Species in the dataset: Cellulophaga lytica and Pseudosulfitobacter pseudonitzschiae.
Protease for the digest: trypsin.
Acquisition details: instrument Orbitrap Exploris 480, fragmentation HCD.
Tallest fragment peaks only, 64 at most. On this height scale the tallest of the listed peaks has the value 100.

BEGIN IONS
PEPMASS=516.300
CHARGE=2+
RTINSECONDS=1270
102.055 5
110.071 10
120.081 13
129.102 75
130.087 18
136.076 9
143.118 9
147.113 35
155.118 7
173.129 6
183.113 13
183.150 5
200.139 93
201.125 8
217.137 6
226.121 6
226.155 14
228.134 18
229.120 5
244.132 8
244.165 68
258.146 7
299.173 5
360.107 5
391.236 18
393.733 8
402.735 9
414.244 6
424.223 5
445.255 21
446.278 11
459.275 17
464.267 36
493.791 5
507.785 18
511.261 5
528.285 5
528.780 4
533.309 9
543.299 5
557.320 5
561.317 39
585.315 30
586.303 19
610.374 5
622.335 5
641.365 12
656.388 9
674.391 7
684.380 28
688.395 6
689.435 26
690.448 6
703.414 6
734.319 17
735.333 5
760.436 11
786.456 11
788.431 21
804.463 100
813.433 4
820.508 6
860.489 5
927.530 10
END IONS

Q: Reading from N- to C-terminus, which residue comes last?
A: Lysine, K.

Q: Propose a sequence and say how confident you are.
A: NIDKGLFPK - 0.99

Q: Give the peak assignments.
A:
- F immonium, 120.081
- y1-H2O+, 129.102
- y1-NH3+, 130.087
- y1+, 147.113
- a2+, 200.139
- internal ID-CO, 201.125
- y2-H2O+, 226.155
- b2+, 228.134
- internal ID, 229.120
- y2+, 244.165
- y3+, 391.236
- y7-H2O++, 393.733
- y7++, 402.735
- internal KGLF, 446.278
- y8++, 459.275
- p-NH3++, 507.785
- b6+, 641.365
- y6+, 689.435
- a7+, 760.436
- y7-H2O+, 786.456
- b7+, 788.431
- y7+, 804.463

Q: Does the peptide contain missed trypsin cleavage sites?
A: The missed-cleavage count is 1, with no cut after K4.

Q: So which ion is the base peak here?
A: The peak at m/z 804.463 belongs to y7+, i.e. the last 7 residues (DKGLFPK), charge 1+.

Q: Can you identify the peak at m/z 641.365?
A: Ion b6+ is the peak at m/z 641.365: the first 6 residues (NIDKGL), charge 1+.